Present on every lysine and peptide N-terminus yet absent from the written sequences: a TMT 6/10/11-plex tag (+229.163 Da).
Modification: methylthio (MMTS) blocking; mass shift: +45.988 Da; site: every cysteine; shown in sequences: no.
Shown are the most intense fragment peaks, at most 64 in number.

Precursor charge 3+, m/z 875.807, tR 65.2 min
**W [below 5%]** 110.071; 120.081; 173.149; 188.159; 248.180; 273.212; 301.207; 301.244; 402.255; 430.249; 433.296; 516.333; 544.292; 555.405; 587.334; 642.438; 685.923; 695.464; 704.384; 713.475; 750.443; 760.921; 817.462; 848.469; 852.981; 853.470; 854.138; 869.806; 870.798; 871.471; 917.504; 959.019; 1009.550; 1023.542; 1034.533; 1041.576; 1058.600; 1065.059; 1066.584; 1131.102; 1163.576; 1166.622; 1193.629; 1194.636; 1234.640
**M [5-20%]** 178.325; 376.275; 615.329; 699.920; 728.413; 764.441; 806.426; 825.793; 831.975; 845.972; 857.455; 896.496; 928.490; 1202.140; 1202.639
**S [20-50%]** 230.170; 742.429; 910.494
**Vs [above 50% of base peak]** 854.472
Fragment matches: 854.47 = precursor-64^3, 230.17 = whole tag, 742.43 = y5-64, 910.49 = b12^2, 764.44 = b10^2, 376.28 = y1, 699.92 = b9^2, 615.33 = b4, 728.41 = b5, 806.43 = y5, 857.46 = b6, 845.97 = b11^2, 928.49 = b7, 516.33 = y3-64, 430.25 = b2, 1023.54 = b14^2, 1041.58 = b8, 1034.53 = y7-64, 544.29 = b3, 273.21 = a1, 433.30 = y2, 301.21 = b1, 1163.58 = y8-64, 587.33 = a4, 871.47 = y6-64, 959.02 = b13^2, 402.26 = a2, 869.81 = precursor-18^3
Plausible peptides:
* AENAIEALKEYEPEM(+15.99)GK (confident)
Mods: oxidation on M15
Calculated monoisotopic mass: 2624.3976 Da
Intensity explained: 69%
Order not fixed by the main ion series: none

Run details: The analysed material came from Mus musculus. Sample conditions: strain: C57BL/6J; material: quadriceps muscle; extract: TiO2 phosphopeptide enrichment (acetyl-lysine flow-through); sex: female; mixed groups: young, aged, aged + Corylin, pooled reference. Proteolysis was carried out with trypsin. The instrument used was Orbitrap Fusion Lumos.